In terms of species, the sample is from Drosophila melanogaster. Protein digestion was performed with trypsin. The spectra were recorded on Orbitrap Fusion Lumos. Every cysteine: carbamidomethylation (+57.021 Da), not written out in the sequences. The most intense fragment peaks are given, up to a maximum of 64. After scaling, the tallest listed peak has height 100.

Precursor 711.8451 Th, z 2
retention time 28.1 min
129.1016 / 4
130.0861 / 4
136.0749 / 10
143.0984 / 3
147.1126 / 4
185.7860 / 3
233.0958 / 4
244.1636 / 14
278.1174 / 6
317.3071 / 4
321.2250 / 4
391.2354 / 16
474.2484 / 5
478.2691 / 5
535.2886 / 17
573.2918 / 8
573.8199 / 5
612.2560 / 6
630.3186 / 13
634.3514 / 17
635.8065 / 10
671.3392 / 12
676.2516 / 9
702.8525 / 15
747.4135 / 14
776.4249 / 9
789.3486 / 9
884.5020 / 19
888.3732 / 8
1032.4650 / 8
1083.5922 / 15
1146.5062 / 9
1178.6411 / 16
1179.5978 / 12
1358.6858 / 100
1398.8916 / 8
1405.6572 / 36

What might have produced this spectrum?
1. YNNM[Oxidation]HIVGSPFK (0.99)

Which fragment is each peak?
ion	m/z
y8	884.5020
y6	634.3514
y5	535.2886
y3	391.2354
prec-18(2+)	702.8525
y11(2+)	630.3186
imm(Y)	136.0749
b5	676.2516
b6	789.3486
y10(2+)	573.2918
b9	1032.4650
b2	278.1174
b5-64	612.2560
y4	478.2691
y1	147.1126
y1-18	129.1016
y1-17	130.0861

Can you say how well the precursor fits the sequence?
The deviation from the calculated m/z of 711.8454 is -0.4 ppm.

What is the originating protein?
Filamin-A (cher, Q9VEN1), residues 2065 to 2076; the same sequence is also encoded elsewhere (other genes: 2).